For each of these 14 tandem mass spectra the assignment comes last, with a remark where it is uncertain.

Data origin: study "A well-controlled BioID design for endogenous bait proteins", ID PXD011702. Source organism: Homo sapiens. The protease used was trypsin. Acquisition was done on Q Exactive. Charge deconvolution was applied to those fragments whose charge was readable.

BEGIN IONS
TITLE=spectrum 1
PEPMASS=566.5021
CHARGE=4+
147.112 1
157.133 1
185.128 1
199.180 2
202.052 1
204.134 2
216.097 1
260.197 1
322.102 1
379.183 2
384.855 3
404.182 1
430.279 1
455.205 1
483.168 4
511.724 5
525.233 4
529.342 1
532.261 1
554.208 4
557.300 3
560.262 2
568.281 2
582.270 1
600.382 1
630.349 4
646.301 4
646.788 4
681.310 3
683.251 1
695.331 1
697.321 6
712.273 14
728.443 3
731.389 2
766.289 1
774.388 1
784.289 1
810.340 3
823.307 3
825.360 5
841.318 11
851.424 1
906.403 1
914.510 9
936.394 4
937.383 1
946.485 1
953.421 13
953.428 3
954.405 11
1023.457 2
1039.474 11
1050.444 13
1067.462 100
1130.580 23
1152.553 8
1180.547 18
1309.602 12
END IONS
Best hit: TGVHHYSGNNIELGTAC[+305.0682]GK
Probability: 0.40
Measured neutral mass: 2261.979 Da
Interpreted peaks: y(1) at 147.112; y(2) at 204.134; y(4) at 683.251; y(5) at 784.289; y(6) at 841.318; y(7) at 954.405; b(5) at 532.261; b(6) at 695.331; b(9) at 953.421; b(10) at 1067.462; b(11) at 1180.547; b(12) at 1309.602; y(5)-H2O at 766.289; y(6)-H2O at 823.307; y(7)-NH3 at 937.383; b(9)-NH3 at 936.394; b(10)-NH3 at 1050.444; b(10)-H2O++ at 525.233; b(11)-NH3++ at 582.270; b(12)-H2O++ at 646.301; b(12)-NH3++ at 646.788; a(10) at 1039.474; a(11) at 1152.553

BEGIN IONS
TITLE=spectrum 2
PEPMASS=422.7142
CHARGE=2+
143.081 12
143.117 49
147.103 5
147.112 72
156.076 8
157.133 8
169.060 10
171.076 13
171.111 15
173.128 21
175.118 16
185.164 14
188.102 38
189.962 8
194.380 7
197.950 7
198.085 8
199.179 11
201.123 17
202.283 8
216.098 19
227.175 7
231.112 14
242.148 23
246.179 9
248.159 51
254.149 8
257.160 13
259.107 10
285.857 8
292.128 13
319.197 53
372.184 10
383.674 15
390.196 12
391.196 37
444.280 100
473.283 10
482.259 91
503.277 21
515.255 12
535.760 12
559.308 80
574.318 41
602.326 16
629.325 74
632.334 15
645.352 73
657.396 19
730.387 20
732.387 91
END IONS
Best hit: NTFYATK
Probability: 0.99
Modifications: none
Calculated monoisotopic mass: 843.4127 Da
Share of listed intensity explained: 31%
Cleavages seen: 5 of 6
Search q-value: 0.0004
Source protein: Stress-70 protein, mitochondrial (HSPA9, P38646)
Organism: Homo sapiens
Measured neutral mass: 843.414 Da
Interpreted peaks: y(1) at 147.112; y(2) at 248.159; y(3) at 319.197; y(4) at 482.259; y(5) at 629.325; b(2) at 216.098; b(2)-H2O at 198.085; a(2) at 188.102

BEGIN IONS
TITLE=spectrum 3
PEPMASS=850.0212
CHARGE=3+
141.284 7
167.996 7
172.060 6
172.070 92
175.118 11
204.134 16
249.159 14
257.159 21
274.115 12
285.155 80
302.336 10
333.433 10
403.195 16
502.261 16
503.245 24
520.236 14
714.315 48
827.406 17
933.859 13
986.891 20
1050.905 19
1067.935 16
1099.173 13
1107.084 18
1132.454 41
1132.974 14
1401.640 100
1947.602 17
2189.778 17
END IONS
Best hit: GNLYSFGC[+305.0682]PEYGQLGHNSDGK
Probability: 0.40
Measured neutral mass: 2547.042 Da
Interpreted peaks: y(2) at 204.134; y(5) at 520.236; y(7) at 714.315; y(8) at 827.406; y(13) at 1401.640; y(15)++ at 933.859; y(18)++ at 1132.454; b(2) at 172.070; b(3) at 285.155; a(3) at 257.159

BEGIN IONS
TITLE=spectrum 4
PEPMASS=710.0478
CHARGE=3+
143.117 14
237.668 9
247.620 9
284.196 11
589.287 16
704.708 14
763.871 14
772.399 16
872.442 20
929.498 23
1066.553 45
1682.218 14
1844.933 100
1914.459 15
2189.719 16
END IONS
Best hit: GLLTSLYSQVHQIVNNWR
Probability: 0.90
Modifications: none
Calculated monoisotopic mass: 2127.1225 Da
Share of listed intensity explained: 77%
Cleavages seen: 6 of 17
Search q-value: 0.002
Source protein: Mediator of RNA polymerase II transcription subunit 12 (MED12, Q93074)
Organism: Homo sapiens
Measured neutral mass: 2127.122 Da
Interpreted peaks: y(4) at 589.287; y(7) at 929.498; y(8) at 1066.553; y(12)++ at 772.399; y(14)++ at 872.442; y(15) at 1844.933; b(3) at 284.196; y(12)-NH3++ at 763.871; a(2) at 143.117

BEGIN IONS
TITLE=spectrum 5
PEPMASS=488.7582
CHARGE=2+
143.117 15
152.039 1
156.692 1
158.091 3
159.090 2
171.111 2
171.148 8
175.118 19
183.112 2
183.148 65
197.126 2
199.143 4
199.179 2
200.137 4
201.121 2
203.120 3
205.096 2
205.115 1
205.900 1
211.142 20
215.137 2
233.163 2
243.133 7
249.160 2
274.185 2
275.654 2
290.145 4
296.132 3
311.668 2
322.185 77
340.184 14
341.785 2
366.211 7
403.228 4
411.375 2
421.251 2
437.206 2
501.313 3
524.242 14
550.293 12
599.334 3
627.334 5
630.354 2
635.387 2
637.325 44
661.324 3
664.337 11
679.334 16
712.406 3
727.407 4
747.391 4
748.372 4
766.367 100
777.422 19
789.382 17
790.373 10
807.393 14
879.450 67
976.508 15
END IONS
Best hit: PLELSDFR
Probability: 0.99
Modifications: none
Calculated monoisotopic mass: 975.5025 Da
Share of listed intensity explained: 68%
Cleavages seen: 7 of 7
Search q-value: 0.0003
Source protein: Lamina-associated polypeptide 2, isoforms beta/gamma (TMPO, P42167)
Organism: Homo sapiens
Measured neutral mass: 975.502 Da
Interpreted peaks: y(1) at 175.118; y(2) at 322.185; y(3) at 437.206; y(4) at 524.242; y(5) at 637.325; y(6) at 766.367; y(7) at 879.450; b(2) at 211.142; b(3) at 340.184; y(1)-NH3 at 158.091; a(2) at 183.148; parent at 976.508; int. LS-H2O at 183.112; int. LS at 201.121; int. LE-CO at 215.137; int. LE at 243.133

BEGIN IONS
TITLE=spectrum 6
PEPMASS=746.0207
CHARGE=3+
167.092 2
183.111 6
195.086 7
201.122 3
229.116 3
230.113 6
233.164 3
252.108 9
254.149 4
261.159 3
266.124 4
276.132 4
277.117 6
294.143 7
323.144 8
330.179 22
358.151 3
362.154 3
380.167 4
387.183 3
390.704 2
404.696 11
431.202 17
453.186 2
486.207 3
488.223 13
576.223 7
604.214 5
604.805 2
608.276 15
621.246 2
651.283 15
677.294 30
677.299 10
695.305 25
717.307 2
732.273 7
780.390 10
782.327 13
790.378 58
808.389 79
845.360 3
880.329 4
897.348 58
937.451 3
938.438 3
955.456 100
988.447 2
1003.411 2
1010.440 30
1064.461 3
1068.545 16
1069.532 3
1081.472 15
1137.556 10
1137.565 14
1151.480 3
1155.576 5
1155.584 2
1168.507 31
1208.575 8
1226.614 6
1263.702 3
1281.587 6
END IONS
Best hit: HNQVESIFLSAIDMYGHQF
Probability: 0.99
Modifications: none
Calculated monoisotopic mass: 2235.0419 Da
Share of listed intensity explained: 83%
Cleavages seen: 15 of 18
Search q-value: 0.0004
Measured neutral mass: 2235.040 Da
Interpreted peaks: y(2) at 294.143; y(3) at 431.202; y(4) at 488.223; y(5) at 651.283; y(6) at 782.327; y(7) at 897.348; y(8) at 1010.440; y(9) at 1081.472; y(10) at 1168.507; y(11) at 1281.587; b(2) at 252.108; b(3) at 380.167; b(5) at 608.276; b(6) at 695.305; b(7) at 808.389; b(7)++ at 404.696; b(8) at 955.456; b(9) at 1068.545; b(10) at 1155.576; b(11) at 1226.614; y(2)-H2O at 276.132; y(2)-NH3 at 277.117; y(7)-NH3 at 880.329; y(9)-NH3 at 1064.461; y(10)-NH3 at 1151.480; b(3)-H2O at 362.154; b(6)-H2O at 677.299; b(7)-H2O at 790.378; b(8)-H2O at 937.451; b(8)-NH3 at 938.438; b(10)-H2O at 1137.565; b(11)-H2O++ at 604.805; int. GH-CO at 167.092; int. SI-H2O at 183.111; int. GH at 195.086; int. SI at 201.122; int. VE at 229.116; int. IF-CO at 233.164; int. IF at 261.159; int. HQ at 266.124; int. GHQ at 323.144; int. YGH at 358.151; int. SAID at 387.183; int. YGHQ at 486.207

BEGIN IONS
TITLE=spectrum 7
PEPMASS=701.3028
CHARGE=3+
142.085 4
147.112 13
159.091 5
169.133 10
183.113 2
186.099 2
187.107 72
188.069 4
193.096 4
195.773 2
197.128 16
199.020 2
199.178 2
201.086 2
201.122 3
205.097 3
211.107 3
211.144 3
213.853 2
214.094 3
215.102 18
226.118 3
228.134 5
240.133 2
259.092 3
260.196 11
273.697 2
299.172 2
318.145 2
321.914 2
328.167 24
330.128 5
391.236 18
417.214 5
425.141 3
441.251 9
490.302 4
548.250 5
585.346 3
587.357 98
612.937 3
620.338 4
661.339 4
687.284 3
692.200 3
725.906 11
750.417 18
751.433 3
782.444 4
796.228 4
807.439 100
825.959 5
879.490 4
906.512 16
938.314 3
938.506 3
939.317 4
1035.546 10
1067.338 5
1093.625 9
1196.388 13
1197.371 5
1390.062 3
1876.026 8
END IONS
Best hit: DVDDGLQAAEEVGYPVMIK + an iron(III) ion in place of three protons (+52.911 Da) (site open)
Probability: 0.90
Source protein: Acetyl-CoA carboxylase 1 (ACACA, Q13085)
Organism: Homo sapiens
Measured neutral mass: 2100.887 Da
Interpreted peaks: y(1) at 147.112; y(2) at 260.196; y(3) at 391.236; y(4) at 490.302; y(5) at 587.357; y(6) at 750.417; y(7) at 807.439; y(8) at 906.512; y(9) at 1035.546; b(2) at 215.102; b(3) at 330.128; b(7) at 796.228; b(10) at 1067.338; b(11) at 1196.388; a(2) at 187.107; int. PV-CO at 169.133; int. PV at 197.128; int. AE at 201.086; int. EE at 259.092; int. GLQ at 299.172; int. GYP at 318.145; int. PVM at 328.167; int. VGYP at 417.214; int. PVMI at 441.251

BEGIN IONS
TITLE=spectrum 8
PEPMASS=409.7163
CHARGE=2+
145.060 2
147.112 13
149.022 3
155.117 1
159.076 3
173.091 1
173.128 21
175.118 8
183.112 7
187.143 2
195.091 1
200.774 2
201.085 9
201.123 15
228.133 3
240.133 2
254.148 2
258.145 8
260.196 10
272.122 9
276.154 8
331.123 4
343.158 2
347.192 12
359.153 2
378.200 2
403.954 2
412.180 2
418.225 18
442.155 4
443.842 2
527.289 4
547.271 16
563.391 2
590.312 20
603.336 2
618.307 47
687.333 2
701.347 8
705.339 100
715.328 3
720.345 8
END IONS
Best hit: LSAEAAEK
Probability: 0.99
Modifications: none
Calculated monoisotopic mass: 817.4181 Da
Share of listed intensity explained: 75%
Cleavages seen: 7 of 7
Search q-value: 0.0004
Source protein: DNA replication licensing factor MCM5 (MCM5, P33992)
Organism: Homo sapiens
Measured neutral mass: 817.418 Da
Interpreted peaks: y(1) at 147.112; y(2) at 276.154; y(3) at 347.192; y(4) at 418.225; y(5) at 547.271; y(6) at 618.307; y(7) at 705.339; b(2) at 201.123; y(2)-H2O at 258.145; y(7)-H2O at 687.333; b(2)-H2O at 183.112; b(3)-H2O at 254.148; a(2) at 173.128; int. SA at 159.076; int. AE-CO at 173.091; int. AE at 201.085; int. AEA at 272.122; int. AEAA at 343.158; int. SAEA at 359.153

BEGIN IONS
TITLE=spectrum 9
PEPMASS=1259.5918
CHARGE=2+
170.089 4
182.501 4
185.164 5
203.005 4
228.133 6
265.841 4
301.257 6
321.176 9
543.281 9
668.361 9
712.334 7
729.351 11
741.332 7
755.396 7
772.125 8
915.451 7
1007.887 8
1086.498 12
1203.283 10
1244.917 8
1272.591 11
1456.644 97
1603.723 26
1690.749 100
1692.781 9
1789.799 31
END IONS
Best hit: VLNDTWVSFPSWSEDSTFVSSK
Probability: 0.90
Modifications: none
Calculated monoisotopic mass: 2517.1700 Da
Share of listed intensity explained: 83%
Cleavages seen: 10 of 21
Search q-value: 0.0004
Measured neutral mass: 2517.169 Da
Interpreted peaks: y(3) at 321.176; y(6) at 668.361; y(7) at 755.396; y(10) at 1086.498; y(11) at 1272.591; y(13) at 1456.644; y(14) at 1603.723; y(15) at 1690.749; y(16) at 1789.799; b(5) at 543.281; b(6) at 729.351; b(8) at 915.451; b(6)-NH3 at 712.334; a(2) at 185.164; int. LN at 228.133

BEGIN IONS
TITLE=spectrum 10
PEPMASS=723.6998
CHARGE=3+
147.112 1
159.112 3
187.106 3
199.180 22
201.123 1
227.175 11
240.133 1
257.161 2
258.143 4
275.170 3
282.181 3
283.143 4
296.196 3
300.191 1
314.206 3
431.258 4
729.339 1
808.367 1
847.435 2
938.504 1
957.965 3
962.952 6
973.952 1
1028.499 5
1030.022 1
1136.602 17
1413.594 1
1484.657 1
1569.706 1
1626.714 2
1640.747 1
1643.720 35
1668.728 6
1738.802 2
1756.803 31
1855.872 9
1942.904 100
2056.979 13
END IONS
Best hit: no confident match
Measured neutral mass: 2168.078 Da

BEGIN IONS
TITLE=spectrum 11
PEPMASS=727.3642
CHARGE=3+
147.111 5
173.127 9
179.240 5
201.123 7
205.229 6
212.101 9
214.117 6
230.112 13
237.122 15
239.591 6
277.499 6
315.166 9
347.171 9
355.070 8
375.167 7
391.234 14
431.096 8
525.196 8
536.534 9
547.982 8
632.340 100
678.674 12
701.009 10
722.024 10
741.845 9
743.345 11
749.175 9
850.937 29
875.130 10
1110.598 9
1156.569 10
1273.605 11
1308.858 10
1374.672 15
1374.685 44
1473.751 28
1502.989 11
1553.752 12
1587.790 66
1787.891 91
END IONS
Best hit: AGTYSLNVTYGGHQVPGSPFK
Probability: 0.90
Modifications: none
Calculated monoisotopic mass: 2179.0698 Da
Share of listed intensity explained: 65%
Cleavages seen: 9 of 20
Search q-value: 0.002
Source protein: Filamin-A (FLNA, P21333)
Organism: Homo sapiens
Measured neutral mass: 2179.071 Da
Interpreted peaks: y(1) at 147.111; y(3) at 391.234; y(6) at 632.340; y(13) at 1374.685; y(14) at 1473.751; y(15) at 1587.790; y(16)++ at 850.937; y(17) at 1787.891; b(3) at 230.112; b(3)-H2O at 212.101; b(4)-H2O at 375.167; int. SL-CO at 173.127; int. SL at 201.123; int. NV at 214.117; int. SLN at 315.166

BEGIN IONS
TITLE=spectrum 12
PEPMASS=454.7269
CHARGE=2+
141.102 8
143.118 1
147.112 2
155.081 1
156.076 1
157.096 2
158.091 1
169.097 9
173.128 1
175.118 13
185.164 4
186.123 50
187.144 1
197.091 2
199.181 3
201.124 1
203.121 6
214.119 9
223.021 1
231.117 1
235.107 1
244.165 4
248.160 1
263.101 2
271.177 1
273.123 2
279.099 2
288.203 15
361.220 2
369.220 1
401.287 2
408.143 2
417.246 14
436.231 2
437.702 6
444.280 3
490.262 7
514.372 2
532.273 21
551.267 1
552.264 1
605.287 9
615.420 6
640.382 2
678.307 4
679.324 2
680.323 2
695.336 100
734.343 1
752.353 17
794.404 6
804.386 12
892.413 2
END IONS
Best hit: NVYDELR
Probability: 0.99
Modifications: none
Calculated monoisotopic mass: 907.4399 Da
Share of listed intensity explained: 64%
Cleavages seen: 6 of 6
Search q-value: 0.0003
Source protein: SWI/SNF-related matrix-associated actin-dependent regulator of chromatin subfamily A member 5 (SMARCA5, O60264)
Organism: Homo sapiens
Measured neutral mass: 907.439 Da
Interpreted peaks: y(1) at 175.118; y(2) at 288.203; y(3) at 417.246; y(4) at 532.273; y(5) at 695.336; y(6) at 794.404; b(2) at 214.119; b(6) at 734.343; y(1)-NH3 at 158.091; y(2)-NH3 at 271.177; y(5)-NH3 at 678.307; b(2)-NH3 at 197.091; a(2) at 186.123; int. YD at 279.099; int. YDE at 408.143

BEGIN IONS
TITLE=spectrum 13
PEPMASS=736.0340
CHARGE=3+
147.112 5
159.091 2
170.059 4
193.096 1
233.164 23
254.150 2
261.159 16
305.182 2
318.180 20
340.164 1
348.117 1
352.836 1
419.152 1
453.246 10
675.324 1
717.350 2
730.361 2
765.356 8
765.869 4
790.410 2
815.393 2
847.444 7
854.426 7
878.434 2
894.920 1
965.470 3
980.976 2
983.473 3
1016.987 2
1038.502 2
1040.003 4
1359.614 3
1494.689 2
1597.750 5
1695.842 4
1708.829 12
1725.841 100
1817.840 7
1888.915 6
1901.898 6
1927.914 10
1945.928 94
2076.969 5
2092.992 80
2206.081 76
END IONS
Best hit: IFGYPVGIVGNNGVLFSESAK with a calcium ion in place of two protons (+37.947 Da); the site is not settled
Probability: 0.40
Measured neutral mass: 2205.080 Da
Interpreted peaks: y(1) at 147.112; y(3) at 305.182; y(13) at 1359.614; y(15)++ at 765.356; y(17) at 1725.841; y(18) at 1888.915; y(19) at 1945.928; y(20) at 2092.992; b(2) at 261.159; b(3) at 318.180; b(18) at 1901.898; y(17)-NH3 at 1708.829; y(17)-H2O++ at 854.426; y(19)-H2O at 1927.914; a(2) at 233.164; parent-NH3+++ at 730.361; parent at 2206.081; int. PVG at 254.150

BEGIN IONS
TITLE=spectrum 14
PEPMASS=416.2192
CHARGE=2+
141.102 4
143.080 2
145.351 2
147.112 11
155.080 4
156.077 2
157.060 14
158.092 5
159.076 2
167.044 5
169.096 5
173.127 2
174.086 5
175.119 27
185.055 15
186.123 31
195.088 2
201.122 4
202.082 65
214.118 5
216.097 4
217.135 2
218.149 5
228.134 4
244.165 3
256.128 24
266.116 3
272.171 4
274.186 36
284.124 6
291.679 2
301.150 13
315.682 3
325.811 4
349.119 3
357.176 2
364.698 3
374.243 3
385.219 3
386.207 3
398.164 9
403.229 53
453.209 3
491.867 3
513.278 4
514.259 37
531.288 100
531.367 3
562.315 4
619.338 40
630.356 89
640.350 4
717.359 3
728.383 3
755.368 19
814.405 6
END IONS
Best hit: SNVQEVR
Probability: 0.99
Modifications: none
Calculated monoisotopic mass: 830.4246 Da
Share of listed intensity explained: 70%
Cleavages seen: 5 of 6
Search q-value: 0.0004
Measured neutral mass: 830.424 Da
Interpreted peaks: y(1) at 175.119; y(2) at 274.186; y(3) at 403.229; y(4) at 531.288; y(5) at 630.356; y(5)++ at 315.682; b(2) at 202.082; b(3) at 301.150; y(1)-NH3 at 158.092; y(3)-H2O at 385.219; y(3)-NH3 at 386.207; y(4)-H2O at 513.278; y(4)-NH3 at 514.259; b(2)-NH3 at 185.055; b(3)-NH3 at 284.124; a(2) at 174.086; int. NV-CO at 186.123; int. NV at 214.118; int. VQ at 228.134; int. VQE at 357.176